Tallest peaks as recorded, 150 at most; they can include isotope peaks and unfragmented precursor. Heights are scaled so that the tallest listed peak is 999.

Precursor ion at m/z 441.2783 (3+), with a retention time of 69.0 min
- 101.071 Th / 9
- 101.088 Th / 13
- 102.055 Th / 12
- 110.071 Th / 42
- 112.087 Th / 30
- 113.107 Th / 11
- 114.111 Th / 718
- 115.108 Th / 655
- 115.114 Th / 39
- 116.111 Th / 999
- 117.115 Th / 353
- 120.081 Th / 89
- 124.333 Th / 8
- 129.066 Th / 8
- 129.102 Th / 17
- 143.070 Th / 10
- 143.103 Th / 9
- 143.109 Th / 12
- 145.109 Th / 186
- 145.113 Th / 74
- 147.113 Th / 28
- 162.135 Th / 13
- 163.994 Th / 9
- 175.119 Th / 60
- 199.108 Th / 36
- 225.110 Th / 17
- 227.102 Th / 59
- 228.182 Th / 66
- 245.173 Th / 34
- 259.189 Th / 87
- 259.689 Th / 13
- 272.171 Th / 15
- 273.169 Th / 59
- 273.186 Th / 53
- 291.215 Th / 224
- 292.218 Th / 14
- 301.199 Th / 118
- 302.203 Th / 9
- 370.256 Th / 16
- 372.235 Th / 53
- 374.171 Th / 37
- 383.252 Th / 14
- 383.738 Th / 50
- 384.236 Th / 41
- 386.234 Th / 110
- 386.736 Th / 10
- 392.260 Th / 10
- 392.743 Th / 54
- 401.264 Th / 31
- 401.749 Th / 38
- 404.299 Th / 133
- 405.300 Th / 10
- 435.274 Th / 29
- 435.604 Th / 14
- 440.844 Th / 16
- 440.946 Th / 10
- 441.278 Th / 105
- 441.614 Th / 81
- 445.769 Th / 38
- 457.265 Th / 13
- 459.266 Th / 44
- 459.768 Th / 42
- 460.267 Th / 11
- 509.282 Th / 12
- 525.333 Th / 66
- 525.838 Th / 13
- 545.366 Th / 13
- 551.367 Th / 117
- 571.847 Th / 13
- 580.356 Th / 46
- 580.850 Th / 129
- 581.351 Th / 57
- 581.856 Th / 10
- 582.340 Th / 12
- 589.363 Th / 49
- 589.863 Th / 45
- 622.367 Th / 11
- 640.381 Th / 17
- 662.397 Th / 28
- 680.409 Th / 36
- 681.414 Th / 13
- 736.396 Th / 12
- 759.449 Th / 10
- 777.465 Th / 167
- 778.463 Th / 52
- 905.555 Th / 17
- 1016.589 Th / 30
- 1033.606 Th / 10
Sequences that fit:
1) [iTRAQ4plex]-QK[iTRAQ4plex]PEFLK[iTRAQ4plex] - 99%
Molecular formula: C54[13C]9H104N13[15N]3O14
Theoretical neutral mass: 1320.8131 Da
Mass error: -0.0 ppm
Neutral mass: 1320.813 Da
Interpreted peaks: 116.111 reporter | 114.111 reporter | 115.108 reporter | 117.115 reporter | 291.215 y1+ | 145.109 intact tag | 777.465 y5+ | 404.299 y2+ | 551.367 y3+ | 386.234 b4++ | 441.278 precursor+++ | 120.081 imm(F) | 441.614 precursor+++ iso1 | 525.333 y6++ | 227.102 internal-PE | 273.169 b1+ | 273.186 b2++ | 778.463 y5+ iso1 | 115.114 reporter | 374.171 internal-PEF | 680.409 y4+ | 199.108 internal-PE-CO | 245.173 a1+ | 435.274 precursor-H2O+++ | 662.397 y4-H2O+ | 370.256 internal-K[iTRAQ4plex]P | 292.218 y1+ iso1 | 681.414 y4+ iso1 | 525.838 y6++ iso1 | 545.366 b2+ | 102.055 imm(E) | 386.736 b4++ iso1 | 759.449 y5-H2O+ | 405.300 y2+ iso1 | 101.071 imm(Q)

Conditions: Origin (species): Mus musculus. Sample conditions: material: primary astrocytes; extract: singly phosphorylated peptides; fraction: 2. Protease used: trypsin. Measured on Q Exactive.